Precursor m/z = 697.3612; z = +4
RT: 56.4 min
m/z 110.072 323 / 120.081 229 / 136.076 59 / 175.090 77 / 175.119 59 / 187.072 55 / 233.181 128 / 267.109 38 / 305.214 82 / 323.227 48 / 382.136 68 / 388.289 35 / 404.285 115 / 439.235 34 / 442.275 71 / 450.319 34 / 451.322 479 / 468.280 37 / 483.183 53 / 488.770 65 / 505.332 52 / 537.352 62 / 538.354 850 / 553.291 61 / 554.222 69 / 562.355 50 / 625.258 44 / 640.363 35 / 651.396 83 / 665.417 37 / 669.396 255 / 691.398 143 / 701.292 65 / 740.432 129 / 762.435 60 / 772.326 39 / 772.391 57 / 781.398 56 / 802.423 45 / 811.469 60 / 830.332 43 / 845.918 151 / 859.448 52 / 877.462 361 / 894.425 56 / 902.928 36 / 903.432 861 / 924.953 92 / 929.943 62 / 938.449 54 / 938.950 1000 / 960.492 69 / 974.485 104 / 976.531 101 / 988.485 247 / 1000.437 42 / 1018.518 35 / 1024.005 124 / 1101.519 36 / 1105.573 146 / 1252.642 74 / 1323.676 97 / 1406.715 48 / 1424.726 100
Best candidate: (tmtpro)-VTGEADVEFATHEDAVAAMSK(tmtpro) - 0.99
Modified residues: a TMTpro tag on the N-terminus and a TMTpro tag on K21; Molecular formula: C108[13C]14H194N26[15N]4O41S; Precursor mass error: +2.4 ppm; Intensity explained: 80%; Backbone bonds with an ion: 20 of 20; Organism: Mus musculus; Measured neutral mass: 2785.416 Da; Residues whose order the peaks leave open: none
Fragment assignments: immonium H = 110.07, immonium F = 120.08, int. GE = 187.07, int. HE = 267.11, intact tag = 305.21, int. HED = 382.14, b1 = 404.29, y1 = 451.32, int. THED = 483.18, b2 = 505.33, y2 = 538.35, b3 = 562.36, y3 = 669.40, b4 = 691.40, y4 = 740.43, b5 = 762.44, b12-H2O^2 = 772.39, b12^2 = 781.40, y5 = 811.47, b13^2 = 845.92, b6-H2O = 859.45, b6 = 877.46, b14-H2O^2 = 894.43, b14^2 = 903.43, b15-H2O^2 = 929.94, b15^2 = 938.95, b7 = 976.53, b16^2 = 988.49, b17^2 = 1024.01, b8 = 1105.57, b9 = 1252.64, b10 = 1323.68, b11-H2O = 1406.72, b11 = 1424.73

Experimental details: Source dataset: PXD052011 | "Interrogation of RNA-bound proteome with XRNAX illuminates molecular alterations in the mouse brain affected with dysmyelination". In terms of species, the sample is from Mus musculus. Sample conditions: material: whole brain. The enzyme used for digestion was trypsin. Which instrument and fragmentation? Q Exactive HF-X and HCD.